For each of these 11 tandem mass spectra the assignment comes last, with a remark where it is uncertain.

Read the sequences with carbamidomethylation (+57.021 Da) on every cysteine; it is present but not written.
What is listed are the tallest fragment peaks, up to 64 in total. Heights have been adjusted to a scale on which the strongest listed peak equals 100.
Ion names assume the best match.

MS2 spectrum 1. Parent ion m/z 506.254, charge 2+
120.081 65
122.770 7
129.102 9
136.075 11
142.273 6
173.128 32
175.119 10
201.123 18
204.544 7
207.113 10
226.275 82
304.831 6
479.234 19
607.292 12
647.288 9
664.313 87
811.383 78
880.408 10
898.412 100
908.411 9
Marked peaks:
y1 +R: 175.119
y3 +W(+3.99)N: 479.234
y4 +Q: 607.292
y5 +G: 664.313
y6 +F: 811.383
y7 +S: 898.412
b2 +IS: 201.123
y5-NH3: 647.288
y7-H2O: 880.408
a2: 173.128
Imm-F: 120.081
Top candidate: ISFGQW(+3.99)NR
Probability: 90%
Bonds covered: 6 of 7; Measured neutral mass: 1010.493 Da; Residues the ladder does not order: W6-N7

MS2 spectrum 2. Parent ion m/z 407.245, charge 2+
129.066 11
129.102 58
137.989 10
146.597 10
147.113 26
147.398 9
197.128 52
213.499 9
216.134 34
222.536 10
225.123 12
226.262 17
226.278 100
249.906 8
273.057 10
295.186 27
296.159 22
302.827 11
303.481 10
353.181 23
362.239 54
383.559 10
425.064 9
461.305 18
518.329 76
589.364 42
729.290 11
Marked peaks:
y1 +K: 147.113
y3 +SK: 362.239
y4 +V: 461.305
y5 +G: 518.329
y6 +A: 589.364
y6 2+: 295.186
b2 +(-18.01)-EL: 225.123
b3 +A: 296.159
b4 +G: 353.181
y1-H2O: 129.102
a2: 197.128
int AG: 129.066
int SK: 216.134
Top candidate: (-18.01)-ELAGVSKK
Probability: 75%
Measured neutral mass: 812.475 Da

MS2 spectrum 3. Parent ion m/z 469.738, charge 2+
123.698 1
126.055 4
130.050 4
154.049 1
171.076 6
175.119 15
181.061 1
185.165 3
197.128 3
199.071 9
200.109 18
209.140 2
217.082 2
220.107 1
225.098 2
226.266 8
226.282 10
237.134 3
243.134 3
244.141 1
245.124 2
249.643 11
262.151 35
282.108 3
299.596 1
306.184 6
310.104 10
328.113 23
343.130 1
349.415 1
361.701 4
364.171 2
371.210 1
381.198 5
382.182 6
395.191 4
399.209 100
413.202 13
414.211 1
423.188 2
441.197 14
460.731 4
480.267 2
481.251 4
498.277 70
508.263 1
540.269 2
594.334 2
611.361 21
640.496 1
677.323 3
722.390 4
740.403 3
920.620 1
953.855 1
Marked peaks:
y1 +R: 175.119
y2 +S: 262.151
y3 +H: 399.209
y4 +V: 498.277
y4 2+: 249.643
y5 +L: 611.361
y5 2+: 306.184
y6 +E: 740.403
b2 +ES(-18.01): 199.071
b3 +E: 328.113
b4 +L: 441.197
b5 +V: 540.269
b6 +H: 677.323
y2-H2O: 244.141
y2-NH3: 245.124
y3-H2O: 381.198
y3-NH3: 382.182
y4-H2O: 480.267
y4-NH3: 481.251
y5-NH3: 594.334
y6-H2O: 722.390
y6-H2O 2+: 361.701
b2-H2O: 181.061
b3-H2O: 310.104
b4-H2O: 423.188
a2: 171.076
a4: 413.202
prec-H2O 2+: 460.731
int VH-CO: 209.140
int HS: 225.098
int VH: 237.134
int EL: 243.134
Top candidate: ES(-18.01)ELVHSR
Probability: 40%
Alternatives: ESE(-18.01)LVHSR, probability 35%; E(-18.01)SELVHSR, probability 10%
Measured neutral mass: 937.461 Da

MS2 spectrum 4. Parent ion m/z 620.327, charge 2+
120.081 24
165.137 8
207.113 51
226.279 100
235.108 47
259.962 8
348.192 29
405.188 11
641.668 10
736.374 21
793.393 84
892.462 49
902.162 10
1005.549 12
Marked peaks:
y7: 736.374
y8 +G: 793.393
y9 +V: 892.462
y10 +L: 1005.549
b2 +SF: 235.108
b3 +L: 348.192
y3-NH3: 405.188
a2: 207.113
Imm-F: 120.081
Top candidate: SFLVGGLGSW(+3.99)GR
Probability: 35%
Measured neutral mass: 1238.639 Da

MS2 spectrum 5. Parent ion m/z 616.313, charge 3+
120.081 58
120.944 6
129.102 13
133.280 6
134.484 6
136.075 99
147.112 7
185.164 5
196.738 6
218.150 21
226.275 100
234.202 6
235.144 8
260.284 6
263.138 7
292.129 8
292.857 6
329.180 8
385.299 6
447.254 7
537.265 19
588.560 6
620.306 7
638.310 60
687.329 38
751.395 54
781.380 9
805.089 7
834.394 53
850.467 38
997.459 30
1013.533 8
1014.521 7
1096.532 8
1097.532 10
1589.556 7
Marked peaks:
y1 +K: 147.112
y2 +A: 218.150
y4 +W(+3.99)E: 537.265
y5 +T: 638.310
y6 +I: 751.395
y7 +V: 850.467
y8 +Y: 1013.533
b6: 687.329
b7 +F: 834.394
b8 +Y: 997.459
b9 +V: 1096.532
y1-H2O: 129.102
y3-H2O: 329.180
y5-H2O: 620.306
int YV-CO: 235.144
int YV: 263.138
int TW(+3.99): 292.129
Imm-F: 120.081
Imm-Y: 136.075
b9 M+1: 1097.532
Top candidate: KAQTEEFYVITW(+3.99)EAK
Probability: 90%
Bonds covered: 8 of 14; Measured neutral mass: 1845.917 Da; Residues the ladder does not order: K1-E6, W12-E13

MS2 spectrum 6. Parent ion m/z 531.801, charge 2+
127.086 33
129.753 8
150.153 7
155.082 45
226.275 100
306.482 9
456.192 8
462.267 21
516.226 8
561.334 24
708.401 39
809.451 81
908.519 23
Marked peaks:
y4: 462.267
y5 +V: 561.334
y6 +F: 708.401
y7 +T: 809.451
y8 +V: 908.519
b2 +GP: 155.082
a2: 127.086
Top candidate: GPVTFVSLSR
Probability: 99%
Bonds covered: 5 of 9; Measured neutral mass: 1061.587 Da; Residues the ladder does not order: G1-P2, S7-R10

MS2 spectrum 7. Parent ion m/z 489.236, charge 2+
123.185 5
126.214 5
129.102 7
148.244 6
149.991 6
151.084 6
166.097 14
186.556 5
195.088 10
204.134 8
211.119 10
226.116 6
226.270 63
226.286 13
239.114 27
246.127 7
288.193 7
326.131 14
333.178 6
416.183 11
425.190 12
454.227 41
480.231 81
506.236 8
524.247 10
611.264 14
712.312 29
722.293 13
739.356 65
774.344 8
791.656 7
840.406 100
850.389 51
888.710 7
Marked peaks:
y2 +GK: 204.134
y4 +VE(+21.98): 454.227
y7 +AVD: 739.356
y8 +T: 840.406
b2 +HT: 239.114
b5 +AVD: 524.247
b7 +VE(+21.98): 774.344
b8 2+ +G: 416.183
y1-H2O: 129.102
b5-H2O: 506.236
a2: 211.119
prec-H2O 2+: 480.231
Top candidate: HTAVDVEGK with a sodium ion in place of a proton (+21.982 Da); the site is not settled
Probability: 90%
Measured neutral mass: 976.457 Da

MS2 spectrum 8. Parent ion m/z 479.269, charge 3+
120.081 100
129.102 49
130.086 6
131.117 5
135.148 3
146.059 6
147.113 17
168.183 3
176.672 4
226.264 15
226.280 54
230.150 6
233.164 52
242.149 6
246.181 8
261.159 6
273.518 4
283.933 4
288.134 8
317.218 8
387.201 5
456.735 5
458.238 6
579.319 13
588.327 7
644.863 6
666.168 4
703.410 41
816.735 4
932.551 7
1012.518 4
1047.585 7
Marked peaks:
y1 +K: 147.113
y2 +V: 246.181
y3 +A: 317.218
y6 +PW(+3.99)V: 703.410
y8 +TK: 932.551
y9 +D: 1047.585
y10 2+ +Q: 588.327
y11 2+ +L: 644.863
b2 +FL: 261.159
y1-H2O: 129.102
y1-NH3: 130.086
y10-H2O 2+: 579.319
a2: 233.164
int TK: 230.150
int LQ: 242.149
int PW(+3.99): 288.134
int PW(+3.99)V: 387.201
int PW(+3.99)VA: 458.238
Imm-F: 120.081
Top candidate: FLQDTKPW(+3.99)VAVK
Probability: 85%
Bonds covered: 8 of 11; Measured neutral mass: 1434.785 Da; Residues the ladder does not order: T5-K6, P7-V9

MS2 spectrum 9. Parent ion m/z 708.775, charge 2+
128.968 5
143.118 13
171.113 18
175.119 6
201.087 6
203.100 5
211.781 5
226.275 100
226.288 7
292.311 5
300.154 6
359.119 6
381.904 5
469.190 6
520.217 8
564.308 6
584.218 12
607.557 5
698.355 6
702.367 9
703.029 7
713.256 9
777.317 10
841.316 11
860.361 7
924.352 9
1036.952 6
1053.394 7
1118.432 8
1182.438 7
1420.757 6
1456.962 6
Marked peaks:
y1 +R: 175.119
y3 +MM(+31.99): 469.190
y4 +D: 584.218
y5 +E: 713.256
y6 +Q: 841.316
b2 +VA: 171.113
b3 +E: 300.154
y7-CH4SO: 924.352
y8-CH4SO: 1053.394
y9-CH4SO: 1182.438
a2: 143.118
Top candidate: VAEEM(+15.99)QEDMM(+31.99)R
Probability: 45%
Alternatives: VAEEM(+15.99)QEDM(+31.99)MR, probability 45%
Measured neutral mass: 1415.535 Da

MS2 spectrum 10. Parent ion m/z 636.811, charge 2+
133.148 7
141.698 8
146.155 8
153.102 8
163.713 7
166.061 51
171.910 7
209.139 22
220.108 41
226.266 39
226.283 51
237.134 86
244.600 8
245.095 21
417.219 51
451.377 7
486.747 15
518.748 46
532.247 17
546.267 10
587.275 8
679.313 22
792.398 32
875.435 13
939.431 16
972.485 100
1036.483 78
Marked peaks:
y4: 417.219
y5 +N(+0.98): 532.247
y6 +F: 679.313
y7 +L: 792.398
y8 +M(+15.99): 939.431
y9 +P: 1036.483
y9 2+: 518.748
y10 2+ +H: 587.275
b2 +VH: 237.134
y8-CH4SO: 875.435
y9-CH4SO: 972.485
y9-CH4SO 2+: 486.747
a2: 209.139
int PM(+15.99): 245.095
Top candidate: VHPM(+15.99)LFN(+0.98)GANR
Probability: 99%
Bonds covered: 7 of 10; Measured neutral mass: 1271.607 Da; Residues the ladder does not order: G8-R11

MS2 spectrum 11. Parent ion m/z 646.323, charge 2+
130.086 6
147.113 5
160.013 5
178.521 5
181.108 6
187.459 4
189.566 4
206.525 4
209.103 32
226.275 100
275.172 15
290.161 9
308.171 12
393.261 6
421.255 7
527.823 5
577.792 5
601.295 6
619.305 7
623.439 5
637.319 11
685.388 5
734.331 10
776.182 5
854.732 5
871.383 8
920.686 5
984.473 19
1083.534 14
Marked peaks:
y1 +K: 147.113
y3 +GA: 275.172
y6 +QTN(+0.98): 619.305
y7 +D: 734.331
y8 +H: 871.383
y9 +L: 984.473
y10 +V: 1083.534
y11 2+ +A: 577.792
b2 +HA: 209.103
b3 +V: 308.171
b4 +L: 421.255
y1-NH3: 130.086
y6-H2O: 601.295
b3-H2O: 290.161
a2: 181.108
a4: 393.261
prec-H2O 2+: 637.319
Top candidate: HAVLHDQTN(+0.98)GAK
Probability: 95%
Bonds covered: 8 of 11; Measured neutral mass: 1290.631 Da; Residues the ladder does not order: Q7-N9, G10-A11

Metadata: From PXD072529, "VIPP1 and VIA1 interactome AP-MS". The study's record names Synechocystis sp. PCC 6803 and Chlamydomonas reinhardtii. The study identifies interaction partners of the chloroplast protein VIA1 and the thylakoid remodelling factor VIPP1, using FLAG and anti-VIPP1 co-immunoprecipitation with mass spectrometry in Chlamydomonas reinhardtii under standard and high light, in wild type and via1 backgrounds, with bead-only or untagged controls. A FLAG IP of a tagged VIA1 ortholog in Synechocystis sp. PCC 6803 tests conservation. The protein sample was treated with trypsin for digestion. The experiment used HCD for fragmentation.